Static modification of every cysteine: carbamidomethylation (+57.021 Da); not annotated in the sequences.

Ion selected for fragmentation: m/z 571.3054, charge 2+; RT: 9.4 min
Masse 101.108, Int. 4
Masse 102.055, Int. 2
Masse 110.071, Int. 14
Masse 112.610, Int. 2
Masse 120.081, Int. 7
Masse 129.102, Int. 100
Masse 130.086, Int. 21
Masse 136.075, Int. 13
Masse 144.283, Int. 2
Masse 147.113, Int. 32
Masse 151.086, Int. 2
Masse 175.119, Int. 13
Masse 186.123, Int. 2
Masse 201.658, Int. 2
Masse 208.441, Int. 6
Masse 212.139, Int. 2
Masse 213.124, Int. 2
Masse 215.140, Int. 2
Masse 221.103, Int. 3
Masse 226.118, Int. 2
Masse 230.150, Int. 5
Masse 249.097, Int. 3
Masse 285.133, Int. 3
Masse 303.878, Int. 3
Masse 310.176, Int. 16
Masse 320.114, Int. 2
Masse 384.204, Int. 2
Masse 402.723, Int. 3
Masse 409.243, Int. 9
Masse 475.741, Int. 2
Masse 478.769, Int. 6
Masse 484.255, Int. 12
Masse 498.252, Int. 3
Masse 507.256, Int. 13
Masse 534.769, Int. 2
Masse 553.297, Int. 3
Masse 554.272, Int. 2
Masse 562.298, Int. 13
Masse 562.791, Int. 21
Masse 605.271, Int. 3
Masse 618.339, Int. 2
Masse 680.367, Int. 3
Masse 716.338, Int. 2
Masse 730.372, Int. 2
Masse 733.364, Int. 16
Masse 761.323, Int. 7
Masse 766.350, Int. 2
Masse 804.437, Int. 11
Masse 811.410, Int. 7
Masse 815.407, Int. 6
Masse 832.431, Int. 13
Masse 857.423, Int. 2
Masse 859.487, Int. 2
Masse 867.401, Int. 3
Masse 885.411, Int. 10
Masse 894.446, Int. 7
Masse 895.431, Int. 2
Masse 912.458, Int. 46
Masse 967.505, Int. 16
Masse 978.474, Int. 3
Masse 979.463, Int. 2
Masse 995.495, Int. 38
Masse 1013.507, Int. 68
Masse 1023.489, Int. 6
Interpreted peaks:
m/z 101.11: a1
m/z 129.10: y1-H2O
m/z 130.09: y1-NH3
m/z 136.08: immonium Y
m/z 147.11: y1
m/z 212.14: b2-H2O
m/z 213.12: b2-NH3
m/z 230.15: b2
m/z 310.18: y2
m/z 409.24: y3
m/z 498.25: b8++
m/z 507.26: y8++
m/z 562.30: parent-H2O++
m/z 562.79: parent-NH3++
m/z 618.34: b5
m/z 680.37: y5
m/z 716.34: b6-NH3
m/z 733.36: b6
m/z 804.44: a7
m/z 811.41: y6
m/z 815.41: b7-NH3
m/z 832.43: b7
m/z 894.45: y7-H2O
m/z 895.43: y7-NH3
m/z 912.46: y7
m/z 967.51: a8
m/z 978.47: b8-NH3
m/z 995.50: b8
m/z 1013.51: y8
Candidate peptides:
1. KTTMRDVYK: 0.99
PTMs: none | Explained intensity: 78% | Bond coverage: 8 of 8 | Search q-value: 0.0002 | From protein: Rab GDP dissociation inhibitor beta (GDI2, P50395) | Protein positions: 165-173 | Observed mass: 1140.596 Da

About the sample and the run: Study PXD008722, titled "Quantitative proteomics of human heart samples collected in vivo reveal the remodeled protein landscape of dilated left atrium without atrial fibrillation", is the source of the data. This sample is of Homo sapiens origin. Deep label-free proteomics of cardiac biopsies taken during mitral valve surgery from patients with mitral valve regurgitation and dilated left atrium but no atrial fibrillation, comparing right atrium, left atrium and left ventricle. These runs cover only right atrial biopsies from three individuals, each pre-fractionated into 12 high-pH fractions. Recorded for this sample: material: right atrium biopsy; clinical group: mitral valve regurgitation; fraction: 1. Proteins were cut into peptides with trypsin. These are HCD spectra acquired on Q Exactive.